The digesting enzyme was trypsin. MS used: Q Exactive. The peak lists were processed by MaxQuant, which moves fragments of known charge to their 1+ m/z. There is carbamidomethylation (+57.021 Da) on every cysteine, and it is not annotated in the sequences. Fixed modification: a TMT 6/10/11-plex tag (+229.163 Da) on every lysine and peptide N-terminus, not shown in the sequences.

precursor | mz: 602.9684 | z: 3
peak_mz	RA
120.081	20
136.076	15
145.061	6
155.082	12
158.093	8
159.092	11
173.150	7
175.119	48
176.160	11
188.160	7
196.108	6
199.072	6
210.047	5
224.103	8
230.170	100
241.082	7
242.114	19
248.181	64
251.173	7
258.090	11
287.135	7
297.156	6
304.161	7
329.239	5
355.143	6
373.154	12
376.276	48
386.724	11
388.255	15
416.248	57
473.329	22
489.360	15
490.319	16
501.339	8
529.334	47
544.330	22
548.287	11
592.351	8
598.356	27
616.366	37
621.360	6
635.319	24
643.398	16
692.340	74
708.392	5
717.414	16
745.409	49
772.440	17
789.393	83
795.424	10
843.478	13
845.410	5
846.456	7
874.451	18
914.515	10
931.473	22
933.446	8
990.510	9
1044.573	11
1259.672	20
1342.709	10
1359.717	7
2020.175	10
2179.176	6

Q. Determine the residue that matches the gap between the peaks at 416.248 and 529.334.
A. Here the gap is 113.086, a match for leucine or isoleucine (L/I) with its residue mass of 113.084.

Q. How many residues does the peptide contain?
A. It contains 14 residues.

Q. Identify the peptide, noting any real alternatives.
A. WLSEEGSPGSMIER
How sure: near certain, 99%

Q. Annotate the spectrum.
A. 175.119 y1 | 304.161 y2 | 548.287 y4 | 635.319 y5 | 692.340 y6 | 789.393 y7 | 933.446 y9 | 416.248 b1 | 529.334 b2 | 616.366 b3 | 745.409 b4 | 874.451 b5 | 931.473 b6 | 158.093 y1-NH3 | 287.135 y2-NH3 | 598.356 b3-H2O | 388.255 a1 | 501.339 a2 | 717.414 a4 | 846.456 a5 | 145.061 int. GS | 155.082 int. PG | 224.103 int. GSP-H2O | 242.114 int. GSP | 373.154 int. PGSM | 159.092 imm. W | 230.170 cleaved tag

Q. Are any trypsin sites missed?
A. No, none.

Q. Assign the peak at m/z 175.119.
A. That's y1 at m/z 175.119, in other words the last residue (R), charge 1+.

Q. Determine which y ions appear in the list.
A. y1, y2, y4, y5, y6, y7 and y9.

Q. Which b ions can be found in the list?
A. b1, b2, b3, b4, b5 and b6.